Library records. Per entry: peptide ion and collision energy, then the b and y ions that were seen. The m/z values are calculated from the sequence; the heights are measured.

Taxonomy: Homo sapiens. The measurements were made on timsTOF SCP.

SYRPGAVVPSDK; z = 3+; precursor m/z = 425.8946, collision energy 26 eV
262.140	16	y2
349.172	34	y3
407.204	17	b3
446.225	100	y4
504.257	16	b4
513.291	21	y10++
545.293	28	y5
561.278	23	b5
594.822	35	y11++
632.315	71	b6
644.361	17	y6
731.383	31	b7
772.420	14	y8
830.452	15	b8

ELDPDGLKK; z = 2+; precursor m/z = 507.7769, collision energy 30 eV
275.208	43	y2
358.161	52	b3
388.292	24	y3
445.313	44	y4
560.340	97	y5
627.262	33	b6
657.393	100	y6
772.420	63	y7
885.504	37	y8

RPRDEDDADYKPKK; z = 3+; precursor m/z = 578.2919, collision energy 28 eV
263.148	14	b4++
372.261	49	y3
385.183	57	b6++
442.696	100	b7++
478.215	40	b8++
535.729	4	b9++
617.260	45	b10++
654.332	33	b5
662.307	12	y11++
663.419	36	y5
681.308	44	b11++
769.359	57	b6
778.446	34	y6
788.884	46	y13++
793.882	18	b13++
849.483	33	y7

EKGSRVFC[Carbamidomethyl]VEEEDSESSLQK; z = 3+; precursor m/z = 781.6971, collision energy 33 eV
402.722	100	b7++
562.320	74	y5
661.314	9	b11++
691.362	45	y6
778.394	26	y7
783.349	8	b13++
893.421	30	y8
1043.473	71	y18++
1063.535	41	b9
1151.506	64	y10
1192.578	46	b10

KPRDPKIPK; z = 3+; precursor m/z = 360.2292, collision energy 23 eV
291.702	83	y5++
357.250	42	y3
382.256	53	b3
418.261	69	b7++
466.787	65	b8++
475.793	100	y8++
485.345	58	y4
497.283	65	b4
594.336	43	b5

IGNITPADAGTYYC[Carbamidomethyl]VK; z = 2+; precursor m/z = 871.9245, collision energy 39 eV
285.156	56	b3
398.240	100	b4
499.287	44	b5
667.377	64	b7
1147.509	6	y10
1345.609	51	y12

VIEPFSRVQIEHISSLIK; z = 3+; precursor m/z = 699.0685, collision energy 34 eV
213.160	29	b2
342.202	42	b3
399.248	38	y7++
415.232	15	b7++
460.313	25	y4
520.311	52	y9++
547.345	47	y5
585.338	100	b10++
660.429	24	y6
718.388	71	b12++
797.488	34	y7
829.457	70	b7
861.962	56	b15++
877.502	48	y15++
918.504	36	b16++
942.023	32	y16++
975.046	37	b17++
998.565	4	y17++
1298.710	20	b11

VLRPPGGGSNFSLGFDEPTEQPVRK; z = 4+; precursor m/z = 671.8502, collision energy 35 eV
213.160	13	b2
303.214	16	y2
314.200	10	y5++
339.208	16	b7++
367.719	15	b8++
369.261	22	b3
402.282	13	y3
411.235	12	b9++
429.246	13	y7++
466.314	9	b4
468.257	12	b10++
477.772	39	y8++
499.335	48	y4
541.791	37	b11++
542.293	24	y9++
563.366	12	b5
585.307	29	b12++
599.807	16	y10++
620.388	15	b6
627.394	31	y5
641.849	28	b13++
673.341	100	y11++
677.409	9	b7
701.852	62	y12++
734.431	18	b8
756.436	9	y6
758.394	25	y13++
801.910	34	y14++
821.463	10	b9
857.484	15	y7
875.444	10	y15++
932.465	15	y16++
935.506	6	b10
954.537	23	y8
1082.574	9	b11
1083.579	15	y9
1110.040	5	y21++
1169.606	5	b12
1198.606	11	y10
1345.675	5	y11

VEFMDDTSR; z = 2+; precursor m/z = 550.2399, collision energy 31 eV
229.118	39	b2
363.199	46	y3
376.187	43	b3
478.226	100	y4
593.253	24	y5
622.254	21	b5
724.293	47	y6
838.329	3	b7
871.361	96	y7
925.361	7	b8
1000.404	87	y8

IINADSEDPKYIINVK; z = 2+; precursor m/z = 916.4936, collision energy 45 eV
227.175	94	b2
341.218	75	b3
360.224	66	y3
412.255	100	b4
473.308	87	y4
527.282	84	b5
586.392	62	y5
614.314	59	b6
749.456	63	y6
858.384	54	b8
974.603	57	y8
1089.630	53	y9

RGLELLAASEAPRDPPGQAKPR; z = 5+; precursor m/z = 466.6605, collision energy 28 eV
272.172	18	y2
327.214	24	b3
377.222	33	y7++
400.267	19	y3
425.748	37	y8++
456.257	32	b4
456.269	31	b9++
471.304	35	y4
569.341	100	b5
599.362	22	y5
609.839	46	y11++
645.357	32	y12++
656.384	46	y6
682.425	39	b6
709.879	41	y13++
753.395	16	y14++
753.437	38	y7
788.913	34	y15++
824.432	45	y16++
850.489	27	y8
1218.670	3	y11

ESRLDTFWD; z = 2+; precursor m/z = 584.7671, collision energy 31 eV
320.124	73	y2
373.183	50	b3
486.267	41	b4
601.294	31	b5
702.342	21	b6
849.410	100	b7
1035.489	41	b8

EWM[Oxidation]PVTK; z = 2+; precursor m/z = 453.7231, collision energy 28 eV
248.160	72	y2
316.129	69	b2
347.229	51	y3
444.282	100	y4
463.165	33	b3
591.317	28	y5
777.396	28	y6